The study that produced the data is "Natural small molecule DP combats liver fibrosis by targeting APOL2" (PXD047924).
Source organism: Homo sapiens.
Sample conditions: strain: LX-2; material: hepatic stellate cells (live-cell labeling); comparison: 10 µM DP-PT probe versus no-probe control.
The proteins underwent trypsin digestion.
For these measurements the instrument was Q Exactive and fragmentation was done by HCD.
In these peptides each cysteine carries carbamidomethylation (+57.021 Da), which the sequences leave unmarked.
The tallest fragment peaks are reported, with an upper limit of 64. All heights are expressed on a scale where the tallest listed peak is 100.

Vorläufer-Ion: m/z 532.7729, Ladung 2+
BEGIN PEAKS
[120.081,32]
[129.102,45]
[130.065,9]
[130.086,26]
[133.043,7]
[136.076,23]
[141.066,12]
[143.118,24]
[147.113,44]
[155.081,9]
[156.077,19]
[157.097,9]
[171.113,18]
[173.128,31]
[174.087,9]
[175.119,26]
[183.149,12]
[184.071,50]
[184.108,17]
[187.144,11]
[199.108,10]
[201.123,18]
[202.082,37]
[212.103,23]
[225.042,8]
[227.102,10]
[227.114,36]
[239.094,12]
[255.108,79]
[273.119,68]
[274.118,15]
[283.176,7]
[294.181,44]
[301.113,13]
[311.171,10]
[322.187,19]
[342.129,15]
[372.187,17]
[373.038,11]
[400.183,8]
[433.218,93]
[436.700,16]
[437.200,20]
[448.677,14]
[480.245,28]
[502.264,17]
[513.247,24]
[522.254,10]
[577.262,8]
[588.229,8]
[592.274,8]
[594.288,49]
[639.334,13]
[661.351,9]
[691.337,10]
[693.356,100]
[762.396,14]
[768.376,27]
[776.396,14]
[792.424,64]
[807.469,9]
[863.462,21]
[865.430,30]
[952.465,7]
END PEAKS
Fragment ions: imm F 120.081, y1-H2O 129.102, y1-NH3 130.086, int AV-CO 143.118, y1 147.113, int AV 171.113, a2 174.087, b2-H2O 184.071, b2 202.082, b3-H2O 255.108, b3 273.119, y2 294.181, int NGE 301.113, b4 372.187, int VNGE 400.183, y4 480.245, y5-NH3 577.262, y5 594.288, y6 693.356, y7 792.424, y8 863.462
Hits:
1. [Carbamyl]-GTAVVNGEFK (85%)
Modifications: carbamylation on the N-terminus
Calculated monoisotopic mass: 1063.5298 Da
Precursor mass error: +1.3 ppm
Bonds covered: 7 of 9
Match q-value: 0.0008
Precursor neutral mass: 1063.531 Da
Order not fixed by the main ion series: G1-T2, G7-E8